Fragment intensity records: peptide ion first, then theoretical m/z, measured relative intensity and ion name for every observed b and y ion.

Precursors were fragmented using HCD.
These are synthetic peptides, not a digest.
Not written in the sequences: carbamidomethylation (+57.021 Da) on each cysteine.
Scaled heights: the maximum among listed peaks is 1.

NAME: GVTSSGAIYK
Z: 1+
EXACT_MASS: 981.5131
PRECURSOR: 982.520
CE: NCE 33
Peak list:
147.113  0.31 y1,
157.097  0.11 b2,
258.145  0.24 b3,
310.176  0.84 y2,
345.177  0.09 b4,
423.260  0.63 y3,
489.230  0.11 b6,
494.297  0.36 y4,
551.319  0.55 y5,
560.267  1.00 b7,
638.351  0.42 y6,
673.352  0.28 b8,
725.383  0.32 y7,
826.430  0.36 y8
//

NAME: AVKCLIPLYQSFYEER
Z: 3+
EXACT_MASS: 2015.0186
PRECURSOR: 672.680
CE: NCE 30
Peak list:
171.113  0.03 b2,
175.119  0.10 y1,
286.665  0.01 b5^2,
298.637  0.01 y4^2,
299.208  0.02 b3,
304.162  0.19 y2,
343.207  0.02 b6^2,
372.172  0.03 y5^2,
391.733  0.19 b7^2,
415.688  0.01 y6^2,
433.204  0.15 y3,
448.275  0.03 b8^2,
459.238  0.05 b4,
479.717  0.02 y7^2,
529.807  0.01 b9^2,
561.249  0.04 y8^2,
572.323  0.25 b5,
596.267  0.39 y4,
666.317  0.35 y10^2,
685.407  0.56 b6,
722.859  0.02 y11^2,
743.336  0.36 y5,
782.459  0.06 b7,
830.368  1.00 y6,
895.543  0.27 b8,
958.427  0.50 y7,
1058.607  0.08 b9,
1121.490  0.41 y8,
1234.574  0.07 y9,
1331.627  0.16 y10
//

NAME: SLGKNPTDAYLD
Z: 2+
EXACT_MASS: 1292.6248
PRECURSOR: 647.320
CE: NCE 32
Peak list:
134.045  0.09 y1,
201.123  0.37 b2,
247.129  0.92 y2,
258.145  0.02 b3,
386.240  0.06 b4,
407.209  0.20 b8^2,
410.192  0.06 y3,
442.727  0.24 b9^2,
500.283  0.26 b5,
524.259  0.04 b10^2,
698.383  0.05 b7,
794.357  0.07 y7,
813.410  0.16 b8,
884.447  1.00 b9,
1047.510  0.75 b10,
1093.516  0.17 y10
//